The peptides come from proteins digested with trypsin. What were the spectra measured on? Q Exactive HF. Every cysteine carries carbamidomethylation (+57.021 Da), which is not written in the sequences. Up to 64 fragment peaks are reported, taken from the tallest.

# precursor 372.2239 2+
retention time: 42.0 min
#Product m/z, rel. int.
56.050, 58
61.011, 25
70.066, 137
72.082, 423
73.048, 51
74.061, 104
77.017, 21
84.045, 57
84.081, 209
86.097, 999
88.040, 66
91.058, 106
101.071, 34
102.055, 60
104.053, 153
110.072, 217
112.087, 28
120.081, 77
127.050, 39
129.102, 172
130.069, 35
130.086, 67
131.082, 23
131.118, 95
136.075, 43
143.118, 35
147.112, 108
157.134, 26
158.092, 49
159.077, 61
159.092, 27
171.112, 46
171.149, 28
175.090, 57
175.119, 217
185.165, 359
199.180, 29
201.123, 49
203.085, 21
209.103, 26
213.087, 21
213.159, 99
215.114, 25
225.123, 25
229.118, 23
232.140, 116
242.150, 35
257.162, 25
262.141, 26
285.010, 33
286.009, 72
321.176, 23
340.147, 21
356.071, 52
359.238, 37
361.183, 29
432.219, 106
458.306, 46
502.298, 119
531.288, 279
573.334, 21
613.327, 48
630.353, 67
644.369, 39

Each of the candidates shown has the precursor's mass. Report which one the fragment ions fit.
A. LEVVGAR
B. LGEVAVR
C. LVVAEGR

(C)

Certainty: 99%
Annotation: {"175.119": "y1", "232.140": "y2", "361.183": "y3", "432.219": "y4", "531.288": "y5", "630.353": "y6", "213.159": "b2", "158.092": "y1-NH3", "215.114": "y2-NH3", "613.327": "y6-NH3", "185.165": "a2", "143.118": "internal VA-CO", "171.112": "internal VA", "72.082": "immonium V", "84.045": "immonium E-H2O", "86.097": "immonium L/I", "102.055": "immonium E", "112.087": "immonium R-NH3"}